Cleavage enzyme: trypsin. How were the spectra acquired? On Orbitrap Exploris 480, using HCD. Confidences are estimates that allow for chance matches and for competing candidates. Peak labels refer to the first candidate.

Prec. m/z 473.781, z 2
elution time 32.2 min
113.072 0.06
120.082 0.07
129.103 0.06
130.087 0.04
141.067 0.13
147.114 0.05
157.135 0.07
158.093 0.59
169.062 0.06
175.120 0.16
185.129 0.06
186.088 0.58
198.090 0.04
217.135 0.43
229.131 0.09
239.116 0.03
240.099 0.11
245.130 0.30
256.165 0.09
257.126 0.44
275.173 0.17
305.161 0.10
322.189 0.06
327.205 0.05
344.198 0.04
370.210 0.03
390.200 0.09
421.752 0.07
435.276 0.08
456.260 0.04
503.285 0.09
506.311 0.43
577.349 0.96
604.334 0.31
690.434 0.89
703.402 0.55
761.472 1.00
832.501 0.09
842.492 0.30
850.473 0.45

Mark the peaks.
175.120 [y1 +R]; 322.189 [y2 +F]; 435.276 [y3 +I]; 506.311 [y4 +A]; 577.349 [y5 +A]; 690.434 [y6 +L]; 761.472 [y7 +A]; 832.501 [y8 +A]; 186.088 [b2 +NA]; 257.126 [b3 +A]; 370.210 [b4 +L]; 305.161 [y2-NH3]; 169.062 [b2-NH3]; 239.116 [b3-H2O]; 240.099 [b3-NH3]; 158.093 [a2]; 229.131 [a3]; 157.135 [int AL-CO]; 185.129 [int AL]; 256.165 [int AAL]; 327.205 [int AALA]; 120.082 [F immonium]

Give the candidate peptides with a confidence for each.
NAALAAIFR
Confidence: 99%

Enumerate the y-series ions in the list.
y1, y2, y3, y4, y5, y6, y7 and y8.

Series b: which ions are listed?
b2, b3 and b4.

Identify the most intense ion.
Assignment for m/z 761.472: y7, i.e. the last 7 residues (ALAAIFR), charge 1+.

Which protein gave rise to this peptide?
Phosphomethylpyrimidine synthase (C3Y92_06490, A0A4P6HJ78, Solidesulfovibrio carbinolicus), residues 7 to 15.